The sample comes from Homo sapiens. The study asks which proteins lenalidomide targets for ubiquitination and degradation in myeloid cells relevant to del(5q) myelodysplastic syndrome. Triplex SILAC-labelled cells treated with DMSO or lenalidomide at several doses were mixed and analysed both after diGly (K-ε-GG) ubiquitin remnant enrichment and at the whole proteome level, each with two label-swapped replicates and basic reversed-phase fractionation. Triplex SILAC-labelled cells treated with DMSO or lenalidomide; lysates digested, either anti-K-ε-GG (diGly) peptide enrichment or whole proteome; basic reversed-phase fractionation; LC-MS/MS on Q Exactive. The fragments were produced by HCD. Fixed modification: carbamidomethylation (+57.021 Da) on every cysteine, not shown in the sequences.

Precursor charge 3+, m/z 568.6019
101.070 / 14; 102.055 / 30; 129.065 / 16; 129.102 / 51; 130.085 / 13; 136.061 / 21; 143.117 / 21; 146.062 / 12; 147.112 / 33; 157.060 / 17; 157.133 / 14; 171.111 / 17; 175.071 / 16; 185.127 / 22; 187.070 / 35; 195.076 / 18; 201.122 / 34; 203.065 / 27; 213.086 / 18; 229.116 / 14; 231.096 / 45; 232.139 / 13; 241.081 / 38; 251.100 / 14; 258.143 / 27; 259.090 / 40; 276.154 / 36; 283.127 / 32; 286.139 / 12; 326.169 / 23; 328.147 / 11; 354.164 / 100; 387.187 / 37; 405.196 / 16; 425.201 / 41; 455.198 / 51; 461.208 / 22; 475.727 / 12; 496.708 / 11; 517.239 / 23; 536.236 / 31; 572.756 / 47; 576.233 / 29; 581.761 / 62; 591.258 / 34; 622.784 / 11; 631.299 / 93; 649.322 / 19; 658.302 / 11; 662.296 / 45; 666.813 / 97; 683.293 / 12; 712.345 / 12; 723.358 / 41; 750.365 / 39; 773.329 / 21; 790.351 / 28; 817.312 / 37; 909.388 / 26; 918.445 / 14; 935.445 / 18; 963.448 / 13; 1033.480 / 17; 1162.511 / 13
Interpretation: EELAVEDKQAGEEEK
Conf.: 99%
Alternatives: none close
Modifications: none
Elemental formula: C70H114N18O31
Explained intensity: 69%
Species: Homo sapiens
Peak labels: 354.16 [b3-H2O]; 666.81 [y12++]; 631.30 [y11++]; 581.76 [y10++]; 129.10 [y1-H2O]; 572.76 [y10-H2O++]; 231.10 [a2]; 662.30 [y6]; 425.20 [b4-H2O]; 723.36 [y13++]; 259.09 [b2]; 241.08 [b2-H2O]; 387.19 [y3-H2O]; 276.15 [y2]; 187.07 [internal GE]; 591.26 [y5]; 201.12 [internal VE-CO]; 147.11 [y1]; 102.06 [a1]; 790.35 [y7]; 258.14 [y2-H2O]; 517.24 [y9++]; 185.13 [internal LA]; 143.12 [internal AV-CO]; 773.33 [y7-NH3]; 171.11 [internal AV]; 1033.48 [y9]; 129.07 [internal AG]; 405.20 [y3]; 918.45 [y8]; 157.13 [internal LA-CO]; 229.12 [internal VE]; 101.07 [imm Q]; 1162.51 [y10]; 130.09 [y1-NH3]; 622.78 [y11-NH3++]; 658.30 [y12-NH3++]